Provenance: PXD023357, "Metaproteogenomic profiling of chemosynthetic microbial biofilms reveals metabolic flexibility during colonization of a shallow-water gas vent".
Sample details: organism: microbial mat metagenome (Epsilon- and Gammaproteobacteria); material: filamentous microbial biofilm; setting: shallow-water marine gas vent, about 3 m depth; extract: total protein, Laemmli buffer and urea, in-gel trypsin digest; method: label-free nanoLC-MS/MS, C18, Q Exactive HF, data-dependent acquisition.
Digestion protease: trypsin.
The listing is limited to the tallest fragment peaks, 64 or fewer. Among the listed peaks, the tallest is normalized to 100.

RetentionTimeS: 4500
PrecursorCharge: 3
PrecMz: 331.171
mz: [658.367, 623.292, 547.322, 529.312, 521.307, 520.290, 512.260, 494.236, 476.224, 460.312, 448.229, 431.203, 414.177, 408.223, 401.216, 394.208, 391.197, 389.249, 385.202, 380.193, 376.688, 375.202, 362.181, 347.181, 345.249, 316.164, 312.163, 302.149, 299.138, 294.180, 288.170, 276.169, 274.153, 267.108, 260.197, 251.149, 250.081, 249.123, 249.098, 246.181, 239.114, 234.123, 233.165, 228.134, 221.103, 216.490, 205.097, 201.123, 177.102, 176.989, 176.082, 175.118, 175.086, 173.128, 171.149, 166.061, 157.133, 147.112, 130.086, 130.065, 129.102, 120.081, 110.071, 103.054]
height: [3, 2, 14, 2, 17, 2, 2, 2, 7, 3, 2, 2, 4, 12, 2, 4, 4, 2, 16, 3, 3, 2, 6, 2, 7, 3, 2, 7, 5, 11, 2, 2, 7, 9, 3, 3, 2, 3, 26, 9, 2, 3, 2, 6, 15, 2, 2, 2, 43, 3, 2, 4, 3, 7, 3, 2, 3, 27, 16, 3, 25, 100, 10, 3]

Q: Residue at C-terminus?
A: K (lysine).

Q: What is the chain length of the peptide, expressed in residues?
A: 8 amino acid residues.

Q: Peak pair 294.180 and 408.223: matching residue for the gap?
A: The distance between the peaks is 114.043, which fits the residue mass of asparagine (N), 114.043.

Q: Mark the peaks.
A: 147.11 is y1, 294.18 is y2, 408.22 is y3, 521.31 is y4, 658.37 is y5, 394.21 is y6++, 312.16 is y7+++, 205.10 is b2, 129.10 is y1-H2O, 130.09 is y1-NH3, 276.17 is y2-H2O, 391.20 is y3-NH3, 385.20 is y6-H2O++, 177.10 is a2, 228.13 is int LN, 239.11 is int EH-CO, 249.10 is int EH-H2O, 251.15 is int HL, 267.11 is int EH, 362.18 is int EHL-H2O, 375.20 is int LNF, 380.19 is int EHL, 414.18 is int FEH, 494.24 is int EHLN, 512.26 is int HLNF, 110.07 is Imm-H, 120.08 is Imm-F

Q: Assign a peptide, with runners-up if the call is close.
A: GFEHLNFK, 99%